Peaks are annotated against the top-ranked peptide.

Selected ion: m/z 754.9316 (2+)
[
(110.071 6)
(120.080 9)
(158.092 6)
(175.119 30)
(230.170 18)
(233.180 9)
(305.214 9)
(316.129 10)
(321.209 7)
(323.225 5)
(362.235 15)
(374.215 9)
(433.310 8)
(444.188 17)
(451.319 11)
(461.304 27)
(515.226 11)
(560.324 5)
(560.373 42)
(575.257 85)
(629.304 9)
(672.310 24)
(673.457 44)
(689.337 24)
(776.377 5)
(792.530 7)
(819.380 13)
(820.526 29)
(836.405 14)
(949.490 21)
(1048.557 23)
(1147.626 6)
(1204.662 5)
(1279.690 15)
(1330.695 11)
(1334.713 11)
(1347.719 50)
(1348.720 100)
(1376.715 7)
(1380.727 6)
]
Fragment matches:
mz,ion
120.080,Imm-F
158.092,y1-17
175.119,y1
305.214,intact tag
316.129,int. PW[+31.9898]
362.235,b1
374.215,y3
433.310,a2
444.188,int. PW[+31.9898]Q
461.304,b2
515.226,int. PW[+31.9898]QA
560.373,b3
575.257,y4-17
672.310,y5-17
673.457,b4
689.337,y5
792.530,a5
819.380,y6-17
820.526,b5
836.405,y6
949.490,y7
1048.557,y8
1147.626,y9
Top candidate: [+304.2071]-GVVLFPW[+31.9898]QAR
Match confidence: fairly confident, 90%
Not ruled out: none
Modifications: a TMTpro tag on the N-terminus and dioxidation on W7; Formula: C65[13C]7H110N16[15N]2O17; Calculated mass: 1507.8472 Da; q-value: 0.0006; Protein match: Polymerase delta-interacting protein 2 (Poldip2, Q91VA6); Protein's organism: Mus musculus; Observed mass: 1507.849 Da

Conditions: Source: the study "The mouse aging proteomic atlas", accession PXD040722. Material from Mus musculus was analysed. Recorded for this sample: strain: C57BL/6J; genotype: wild type; mixed in run: ages 6, 15, 24 and 30 months. Digest: trypsin. Instrument for these spectra: Orbitrap Fusion Lumos.